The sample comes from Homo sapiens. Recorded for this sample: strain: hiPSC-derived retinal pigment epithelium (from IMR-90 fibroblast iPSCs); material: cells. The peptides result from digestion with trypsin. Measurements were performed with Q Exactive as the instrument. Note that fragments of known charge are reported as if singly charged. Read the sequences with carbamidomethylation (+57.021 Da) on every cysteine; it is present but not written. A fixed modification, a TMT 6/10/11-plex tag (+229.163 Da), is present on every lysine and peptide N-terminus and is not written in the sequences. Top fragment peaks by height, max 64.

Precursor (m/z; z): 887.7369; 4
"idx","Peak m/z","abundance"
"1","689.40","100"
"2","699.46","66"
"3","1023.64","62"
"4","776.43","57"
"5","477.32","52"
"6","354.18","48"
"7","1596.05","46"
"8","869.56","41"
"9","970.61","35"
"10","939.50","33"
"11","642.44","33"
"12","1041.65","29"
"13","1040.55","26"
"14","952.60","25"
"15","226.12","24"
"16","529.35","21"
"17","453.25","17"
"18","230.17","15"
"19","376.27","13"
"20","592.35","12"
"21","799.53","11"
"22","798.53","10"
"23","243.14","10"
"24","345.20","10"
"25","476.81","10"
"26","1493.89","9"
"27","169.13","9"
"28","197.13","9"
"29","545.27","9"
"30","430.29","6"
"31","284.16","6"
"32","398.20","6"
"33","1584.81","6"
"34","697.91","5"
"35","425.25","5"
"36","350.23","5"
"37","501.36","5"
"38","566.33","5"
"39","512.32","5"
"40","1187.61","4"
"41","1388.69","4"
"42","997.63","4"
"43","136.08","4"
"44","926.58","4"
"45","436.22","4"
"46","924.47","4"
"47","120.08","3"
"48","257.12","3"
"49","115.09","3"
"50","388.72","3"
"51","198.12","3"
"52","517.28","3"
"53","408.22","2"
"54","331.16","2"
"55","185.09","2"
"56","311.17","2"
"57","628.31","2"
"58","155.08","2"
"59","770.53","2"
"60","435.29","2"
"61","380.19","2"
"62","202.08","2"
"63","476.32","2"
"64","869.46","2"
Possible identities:
1) VTVLGVATAPQQVLSNGVPVSNFTYSPDTK (prob. 0.99)
Mods: only the fixed ones
Molecular formula: C154[13C]8H261N37[15N]2O49
Monoisotopic mass: 3546.9339 Da
From protein: Lysosomal alpha-glucosidase (GAA, P10253)
Precursor neutral mass: 3546.918 Da
Order not fixed by the main ion series: V1-T2, P10-V13, L14-V18, P19-V20, S21-N22
Ion assignments: 120.08 = Imm-F | 136.08 = Imm-Y | 169.13 = VP-CO internal | 185.09 = SP internal | 197.13 = VP internal | 198.12 = PQ-CO internal | 202.08 = SN internal | 226.12 = PQ internal | 230.17 = intact tag | 257.12 = QQ internal | 284.16 = PVS internal | 345.20 = y4++ | 354.18 = PQQ internal | 376.27 = y1 | 388.72 = y5++ | 398.20 = TAPQ internal | 430.29 = b2 | 453.25 = PQQV internal | 477.32 = y2 | 501.36 = a3 | 529.35 = b3 | 545.27 = PVSNF internal | 566.33 = PQQVL internal | 592.35 = y3 | 642.44 = b4 | 689.40 = y4 | 699.46 = b5 | 770.53 = a6 | 776.43 = y5 | 798.53 = b6 | 799.53 = b6 13C | 869.56 = b7 | 939.50 = y6 | 952.60 = b8-H2O | 970.61 = b8 | 1023.64 = b9-H2O | 1040.55 = y7 | 1041.65 = b9 | 1187.61 = y8 | 1388.69 = y10 | 1493.89 = b13 | 1584.81 = y12